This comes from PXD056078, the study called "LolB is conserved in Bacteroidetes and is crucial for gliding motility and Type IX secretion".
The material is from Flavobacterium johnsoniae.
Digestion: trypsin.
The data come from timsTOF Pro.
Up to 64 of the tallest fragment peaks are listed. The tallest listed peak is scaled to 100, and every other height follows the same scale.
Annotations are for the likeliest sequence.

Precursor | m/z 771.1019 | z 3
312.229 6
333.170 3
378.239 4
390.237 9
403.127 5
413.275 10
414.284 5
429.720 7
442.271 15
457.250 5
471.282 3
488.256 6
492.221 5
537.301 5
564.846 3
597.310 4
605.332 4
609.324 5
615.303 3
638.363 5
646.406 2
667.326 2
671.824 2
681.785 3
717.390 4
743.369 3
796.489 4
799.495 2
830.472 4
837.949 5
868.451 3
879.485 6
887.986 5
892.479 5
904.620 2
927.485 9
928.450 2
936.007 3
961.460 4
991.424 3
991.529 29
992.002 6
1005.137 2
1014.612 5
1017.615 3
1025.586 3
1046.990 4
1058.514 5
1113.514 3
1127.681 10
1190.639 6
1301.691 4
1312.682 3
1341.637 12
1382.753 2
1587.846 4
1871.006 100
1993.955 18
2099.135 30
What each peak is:
y3 390.24
y6 717.39
y7 830.47
y9 1014.61
y10 1127.68
y17 1871.01
y17^2+ 936.01
y19 2099.14
b3 312.23
b19^2+ 1025.59
y17-17^2+ 927.49
y18-18^2+ 991.53
y18-17^2+ 992.00
Possible identities:
  VIVEPTSVEETIAILNNVKDK | fairly high
PTMs: none
Molecular formula: C102H175N25O35
Theoretical neutral mass: 2310.2682 Da
Precursor error: +6.8 ppm
Explained intensity: 50%
Bonds covered: 9 of 20
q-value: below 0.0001
Stretches of unproven order: V1-I2, P5-T11, A13-I14, N16-V18, D20-K21